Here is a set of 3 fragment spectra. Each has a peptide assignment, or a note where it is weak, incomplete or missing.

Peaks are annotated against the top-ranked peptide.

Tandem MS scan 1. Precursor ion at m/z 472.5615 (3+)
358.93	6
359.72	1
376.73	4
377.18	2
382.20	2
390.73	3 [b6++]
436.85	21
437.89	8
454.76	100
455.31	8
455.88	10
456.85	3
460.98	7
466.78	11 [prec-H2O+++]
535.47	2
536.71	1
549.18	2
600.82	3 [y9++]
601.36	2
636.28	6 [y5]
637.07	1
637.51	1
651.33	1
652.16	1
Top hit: NTKH(cam)EISEMNR, less likely, 25%; alternatively NTKHE(cam)ISEMNR, less likely, 10%; alternatively anything else, more likely than not, 65%
The doubt is over which residue is modified.

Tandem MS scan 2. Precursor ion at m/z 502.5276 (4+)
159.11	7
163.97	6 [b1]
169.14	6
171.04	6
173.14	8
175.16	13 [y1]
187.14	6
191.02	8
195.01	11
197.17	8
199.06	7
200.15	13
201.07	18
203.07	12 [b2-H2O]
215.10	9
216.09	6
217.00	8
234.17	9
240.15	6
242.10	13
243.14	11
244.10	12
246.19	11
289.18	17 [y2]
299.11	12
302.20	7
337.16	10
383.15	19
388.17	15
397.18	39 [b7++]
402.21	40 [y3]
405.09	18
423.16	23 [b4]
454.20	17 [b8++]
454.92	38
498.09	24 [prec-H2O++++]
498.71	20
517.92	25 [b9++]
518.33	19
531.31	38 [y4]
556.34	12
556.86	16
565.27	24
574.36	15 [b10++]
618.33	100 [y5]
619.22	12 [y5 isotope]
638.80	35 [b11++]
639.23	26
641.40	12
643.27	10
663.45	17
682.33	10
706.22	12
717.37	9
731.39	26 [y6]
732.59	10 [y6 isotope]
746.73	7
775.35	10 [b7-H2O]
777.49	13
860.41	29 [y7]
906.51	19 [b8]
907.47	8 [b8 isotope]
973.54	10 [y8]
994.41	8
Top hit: (+26)-HGDSLKEIKIEISELNR, highly likely, 85%; alternatively anything else, less likely, 15%
PTMs: an acetaldehyde adduct on the N-terminus
Protein match: Keratin, type II cytoskeletal 2 epidermal (KRT2, P35908)
Residues: 385-401

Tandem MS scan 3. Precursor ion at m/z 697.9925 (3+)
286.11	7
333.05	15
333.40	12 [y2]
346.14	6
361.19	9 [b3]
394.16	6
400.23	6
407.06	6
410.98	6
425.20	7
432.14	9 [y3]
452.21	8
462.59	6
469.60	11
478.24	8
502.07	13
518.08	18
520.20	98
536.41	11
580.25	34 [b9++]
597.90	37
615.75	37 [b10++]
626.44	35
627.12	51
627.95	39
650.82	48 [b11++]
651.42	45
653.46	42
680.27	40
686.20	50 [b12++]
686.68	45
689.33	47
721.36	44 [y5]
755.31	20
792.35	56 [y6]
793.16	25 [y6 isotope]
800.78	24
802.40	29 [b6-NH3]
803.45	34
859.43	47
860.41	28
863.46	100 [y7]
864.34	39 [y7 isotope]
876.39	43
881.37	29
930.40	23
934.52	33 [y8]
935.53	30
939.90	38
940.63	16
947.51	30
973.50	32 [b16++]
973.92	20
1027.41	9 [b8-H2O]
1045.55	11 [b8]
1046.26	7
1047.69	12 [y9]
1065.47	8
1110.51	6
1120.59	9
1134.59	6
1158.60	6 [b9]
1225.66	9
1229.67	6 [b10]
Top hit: EAC(cam)K(cam)WSPELAAAC(cam)EVWK, about even, 40%; alternatively EAC(cam)KWSPE(cam)LAAAC(cam)EVWK, less likely, 30%; alternatively E(cam)AC(cam)KWSPELAAAC(cam)EVWK, less likely, 20%; alternatively anything else, less likely, 10%
The doubt is over which residue is modified.
Protein match: Ribulose bisphosphate carboxylase large chain (rbcL, O03042)
Residues: 447-463

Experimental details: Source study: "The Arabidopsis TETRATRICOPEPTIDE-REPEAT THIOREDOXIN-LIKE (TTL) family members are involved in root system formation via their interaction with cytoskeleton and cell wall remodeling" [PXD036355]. Species of origin: Arabidopsis thaliana. Cleaved with trypsin. Mass spectrometer: Orbitrap Fusion. MS2 resolution: low (0.5 m/z tolerance).